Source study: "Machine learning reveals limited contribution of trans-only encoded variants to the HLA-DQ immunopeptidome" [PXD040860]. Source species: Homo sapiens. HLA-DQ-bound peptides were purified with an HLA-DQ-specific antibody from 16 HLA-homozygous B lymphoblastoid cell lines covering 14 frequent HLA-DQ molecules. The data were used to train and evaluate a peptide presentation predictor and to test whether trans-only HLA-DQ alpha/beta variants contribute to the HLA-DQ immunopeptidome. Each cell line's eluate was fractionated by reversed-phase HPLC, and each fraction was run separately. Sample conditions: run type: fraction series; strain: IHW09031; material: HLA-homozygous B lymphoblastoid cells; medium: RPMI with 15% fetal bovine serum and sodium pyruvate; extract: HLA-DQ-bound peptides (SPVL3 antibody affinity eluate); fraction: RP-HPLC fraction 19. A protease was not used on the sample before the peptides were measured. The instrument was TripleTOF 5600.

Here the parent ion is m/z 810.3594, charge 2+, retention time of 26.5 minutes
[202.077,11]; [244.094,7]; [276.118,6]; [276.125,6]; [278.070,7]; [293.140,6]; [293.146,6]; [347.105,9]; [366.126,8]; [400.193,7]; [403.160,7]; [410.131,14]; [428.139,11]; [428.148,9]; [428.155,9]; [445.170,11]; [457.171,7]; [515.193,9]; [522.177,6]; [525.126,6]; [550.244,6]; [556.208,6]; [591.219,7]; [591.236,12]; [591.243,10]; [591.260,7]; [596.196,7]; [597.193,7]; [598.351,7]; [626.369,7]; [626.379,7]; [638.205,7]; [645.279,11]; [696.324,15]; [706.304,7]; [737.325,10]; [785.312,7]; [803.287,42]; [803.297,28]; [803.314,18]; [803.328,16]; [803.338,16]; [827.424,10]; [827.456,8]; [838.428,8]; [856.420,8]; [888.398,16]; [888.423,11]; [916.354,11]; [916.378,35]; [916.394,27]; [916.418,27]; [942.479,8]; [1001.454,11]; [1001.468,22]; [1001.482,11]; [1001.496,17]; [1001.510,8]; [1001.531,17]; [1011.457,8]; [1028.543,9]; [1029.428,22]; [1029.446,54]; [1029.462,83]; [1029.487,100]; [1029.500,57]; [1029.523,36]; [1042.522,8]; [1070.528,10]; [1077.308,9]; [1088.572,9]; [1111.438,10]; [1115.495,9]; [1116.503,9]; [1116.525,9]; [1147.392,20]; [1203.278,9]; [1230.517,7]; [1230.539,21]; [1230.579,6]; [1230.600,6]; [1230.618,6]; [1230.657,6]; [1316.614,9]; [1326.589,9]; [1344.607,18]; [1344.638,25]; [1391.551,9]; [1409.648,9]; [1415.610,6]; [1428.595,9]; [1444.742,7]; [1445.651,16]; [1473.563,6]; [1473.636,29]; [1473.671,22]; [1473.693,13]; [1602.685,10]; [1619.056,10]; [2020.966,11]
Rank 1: DSNQENDLLWEEK
Probability correct: 60%
Lower-ranked matches: GGGRSGGGGSSVSGGGGGGGAGA (confidence 10%); another sequence or form (confidence 30%)
More than one sequence is compatible with the scan.
Peak identities under the best match: 591.260 = y4, 445.170 = b4, 803.287 = b7, 916.354 = b8, 1029.446 = b9, 1344.607 = b11, 1473.636 = b12, 1028.543 = y8-H2O, 1029.487 = y8-NH3, 428.139 = b4-NH3, 556.208 = b5-H2O, 1011.457 = b9-H2O, 1326.589 = b11-H2O, 1001.454 = a9